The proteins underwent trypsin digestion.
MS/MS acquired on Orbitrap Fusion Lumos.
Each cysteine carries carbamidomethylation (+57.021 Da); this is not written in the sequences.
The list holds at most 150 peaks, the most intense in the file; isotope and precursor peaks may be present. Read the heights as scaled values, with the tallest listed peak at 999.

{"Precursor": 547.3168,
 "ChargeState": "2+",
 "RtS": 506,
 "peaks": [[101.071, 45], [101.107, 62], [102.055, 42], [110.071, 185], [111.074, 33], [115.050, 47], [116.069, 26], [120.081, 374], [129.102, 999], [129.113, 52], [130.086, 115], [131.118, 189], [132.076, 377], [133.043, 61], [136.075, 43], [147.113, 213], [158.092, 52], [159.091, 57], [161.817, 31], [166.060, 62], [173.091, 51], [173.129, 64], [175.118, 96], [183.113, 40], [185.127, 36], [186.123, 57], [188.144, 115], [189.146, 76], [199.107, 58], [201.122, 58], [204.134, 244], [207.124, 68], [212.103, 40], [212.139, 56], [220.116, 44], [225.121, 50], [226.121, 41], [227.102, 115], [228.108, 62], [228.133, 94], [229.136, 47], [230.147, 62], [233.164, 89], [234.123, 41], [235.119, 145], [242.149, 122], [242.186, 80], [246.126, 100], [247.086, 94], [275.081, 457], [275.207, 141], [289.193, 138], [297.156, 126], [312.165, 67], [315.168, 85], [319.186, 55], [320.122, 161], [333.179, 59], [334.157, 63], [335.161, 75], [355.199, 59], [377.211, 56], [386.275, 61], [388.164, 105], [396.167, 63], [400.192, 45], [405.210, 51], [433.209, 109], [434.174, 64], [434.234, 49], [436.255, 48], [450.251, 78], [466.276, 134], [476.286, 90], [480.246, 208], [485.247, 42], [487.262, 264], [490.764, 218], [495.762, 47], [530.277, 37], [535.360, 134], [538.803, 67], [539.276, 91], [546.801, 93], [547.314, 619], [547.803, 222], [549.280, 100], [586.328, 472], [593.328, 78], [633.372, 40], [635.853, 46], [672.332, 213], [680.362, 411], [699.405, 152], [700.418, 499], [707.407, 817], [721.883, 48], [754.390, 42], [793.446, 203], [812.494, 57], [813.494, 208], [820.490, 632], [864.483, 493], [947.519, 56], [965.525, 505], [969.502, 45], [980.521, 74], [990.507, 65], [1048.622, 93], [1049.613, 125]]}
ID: KTAISLFEGK, secure, 99%
Precursor error: +1.0 ppm | Explained intensity: 34% | Cleavages seen: 9 of 9 | Order not shown by the fragments: none
Interpreted peaks: [(147.113, "y1"), (204.134, "y2"), (333.179, "y3"), (480.246, "y4"), (593.328, "y5"), (680.362, "y6"), (793.446, "y7"), (864.483, "y8"), (965.525, "y9"), (230.147, "b2"), (947.519, "b9"), (129.102, "y1-H2O"), (130.086, "y1-NH3"), (186.123, "y2-H2O"), (315.168, "y3-H2O"), (212.139, "b2-H2O"), (242.149, "b5-H2O++"), (101.107, "a1"), (538.803, "precursor-NH3++"), (547.314, "precursor++"), (102.055, "immonium E"), (120.081, "immonium F")]